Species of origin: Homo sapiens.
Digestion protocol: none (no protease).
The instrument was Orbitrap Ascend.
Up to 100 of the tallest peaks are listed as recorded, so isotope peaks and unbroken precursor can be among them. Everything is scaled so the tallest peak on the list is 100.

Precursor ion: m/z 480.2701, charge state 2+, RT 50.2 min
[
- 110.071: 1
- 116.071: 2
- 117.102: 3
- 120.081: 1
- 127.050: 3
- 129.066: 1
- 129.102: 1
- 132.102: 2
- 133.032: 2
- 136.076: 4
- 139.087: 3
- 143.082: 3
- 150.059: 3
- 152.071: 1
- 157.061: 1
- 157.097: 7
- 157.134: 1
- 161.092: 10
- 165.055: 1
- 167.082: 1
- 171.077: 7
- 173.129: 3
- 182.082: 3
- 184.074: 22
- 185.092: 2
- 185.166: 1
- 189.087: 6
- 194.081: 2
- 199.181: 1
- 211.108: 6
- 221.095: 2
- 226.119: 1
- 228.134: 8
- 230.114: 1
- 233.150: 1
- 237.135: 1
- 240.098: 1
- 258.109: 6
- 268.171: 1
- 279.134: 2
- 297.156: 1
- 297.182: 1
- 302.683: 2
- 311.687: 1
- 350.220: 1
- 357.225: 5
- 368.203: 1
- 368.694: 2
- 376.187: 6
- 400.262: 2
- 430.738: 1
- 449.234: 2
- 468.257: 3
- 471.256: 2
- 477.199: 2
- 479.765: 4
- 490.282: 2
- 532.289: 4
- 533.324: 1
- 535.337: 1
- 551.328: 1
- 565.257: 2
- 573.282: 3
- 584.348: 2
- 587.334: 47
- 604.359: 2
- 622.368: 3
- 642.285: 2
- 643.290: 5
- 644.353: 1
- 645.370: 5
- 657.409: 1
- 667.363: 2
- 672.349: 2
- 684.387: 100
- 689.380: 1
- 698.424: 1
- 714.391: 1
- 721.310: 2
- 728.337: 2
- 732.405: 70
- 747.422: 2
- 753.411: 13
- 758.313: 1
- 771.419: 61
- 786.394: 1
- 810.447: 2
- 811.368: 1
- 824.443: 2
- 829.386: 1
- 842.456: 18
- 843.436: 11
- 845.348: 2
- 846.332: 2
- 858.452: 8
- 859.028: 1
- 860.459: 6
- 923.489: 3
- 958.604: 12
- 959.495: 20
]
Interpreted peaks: 182.082 is y1, 279.134 is y2, 376.187 is y3, 532.289 is y4, 645.370 is y5, 732.405 is y6, 860.459 is y7, 430.738 is y7^2, 228.134 is b2, 584.348 is b5, 714.391 is y6-18, 842.456 is y7-18, 843.436 is y7-17, 211.108 is b2-17, 297.156 is b3-18, 357.225 is internal SIR, 136.076 is immonium Y
Peptide call: VQSIRPPY
Match confidence: 99%
Monoisotopic mass: 958.5236 Da | Mass error: +2.1 ppm | Explained intensity: 26% | Backbone bonds with an ion: 7 of 7 | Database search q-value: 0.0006 | Species: Homo sapiens | Measured neutral mass: 958.526 Da | Stretches of unproven order: none
Further peaks fit a co-eluting peptide: TSSPPRLAM (2+), giving 150.059 is y1, 189.087 is b2, 221.095 is y2, 490.282 is y4, 587.334 is y5, 684.387 is y6, 771.419 is y7, 810.447 is b8, 858.452 is y8